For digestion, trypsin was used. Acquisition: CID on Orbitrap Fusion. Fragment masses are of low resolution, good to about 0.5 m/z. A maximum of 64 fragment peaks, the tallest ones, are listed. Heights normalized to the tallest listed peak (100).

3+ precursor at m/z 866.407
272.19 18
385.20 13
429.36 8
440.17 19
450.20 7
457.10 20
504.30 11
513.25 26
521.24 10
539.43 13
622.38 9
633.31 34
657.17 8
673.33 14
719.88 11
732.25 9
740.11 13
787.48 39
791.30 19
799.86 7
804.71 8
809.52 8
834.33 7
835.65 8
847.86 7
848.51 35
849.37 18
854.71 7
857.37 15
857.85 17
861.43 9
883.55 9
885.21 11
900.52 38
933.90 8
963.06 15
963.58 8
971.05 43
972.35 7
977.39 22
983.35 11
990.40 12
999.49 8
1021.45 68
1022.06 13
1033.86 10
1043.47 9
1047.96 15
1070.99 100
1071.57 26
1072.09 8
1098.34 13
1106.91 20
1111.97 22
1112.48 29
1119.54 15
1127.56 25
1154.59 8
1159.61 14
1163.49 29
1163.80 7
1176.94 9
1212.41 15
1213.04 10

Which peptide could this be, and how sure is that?
TAGNIVTGDDHQTQC(+57.02)VINC(+57.02)GALPR
Confidence: 99%

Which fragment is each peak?
272.19 → y2 +PR
385.20 → y3 +L
513.25 → y5 +GA
673.33 → y6 +C(+57.02)
787.48 → y7 +N
900.52 → y8 +I
999.49 → y9 +V
1159.61 → y10 +C(+57.02)
885.21 → y15^2+
971.05 → y17^2+ +GD
1021.45 → y18^2+ +T
1070.99 → y19^2+ +V
1127.56 → y20^2+ +I
1213.04 → y22^2+ +GN
457.10 → b5
719.88 → b14^2+
799.86 → b15^2+ +C(+57.02)
963.06 → b18^2+ +VIN
1106.91 → b21^2+ +C(+57.02)GA
1163.49 → b22^2+ +L
1212.41 → b23^2+ +P
883.55 → y8-NH3
440.17 → b5-NH3
1154.59 → b22-H2O^2+
429.36 → a5